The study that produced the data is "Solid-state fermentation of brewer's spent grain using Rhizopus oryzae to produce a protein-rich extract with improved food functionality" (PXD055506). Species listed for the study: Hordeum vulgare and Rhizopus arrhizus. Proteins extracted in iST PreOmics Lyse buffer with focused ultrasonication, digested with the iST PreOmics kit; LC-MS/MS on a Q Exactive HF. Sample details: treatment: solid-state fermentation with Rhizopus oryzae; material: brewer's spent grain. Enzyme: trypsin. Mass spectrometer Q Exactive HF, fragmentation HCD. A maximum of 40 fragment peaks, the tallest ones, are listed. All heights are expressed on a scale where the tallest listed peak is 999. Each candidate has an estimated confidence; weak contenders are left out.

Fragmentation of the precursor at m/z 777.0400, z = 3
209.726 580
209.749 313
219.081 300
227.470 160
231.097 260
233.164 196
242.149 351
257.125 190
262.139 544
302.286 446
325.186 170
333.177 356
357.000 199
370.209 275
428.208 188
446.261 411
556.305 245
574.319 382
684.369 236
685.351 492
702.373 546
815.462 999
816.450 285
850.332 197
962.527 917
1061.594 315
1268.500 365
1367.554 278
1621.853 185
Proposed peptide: AM[Oxidation]TTEHYSTTEVFLQQIADK
Confidence: confident
Explained intensity: 74%
Bond coverage: 10 of 19
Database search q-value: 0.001
Observed mass: 2328.098 Da
Order taken from the database: A1-M2, T3-Y7, S8-E11, D19-K20
Fragment matches: 219.081 [b2], 231.097 [internal TE], 242.149 [internal LQ], 257.125 [internal QQ], 262.139 [y2], 333.177 [y3], 370.209 [internal LQQ], 446.261 [y4], 556.305 [y5-H2O], 574.319 [y5], 684.369 [y6-H2O], 685.351 [y6-NH3], 702.373 [y6], 815.462 [y7], 850.332 [b7], 962.527 [y8], 1061.594 [y9], 1268.500 [b11], 1367.554 [b12]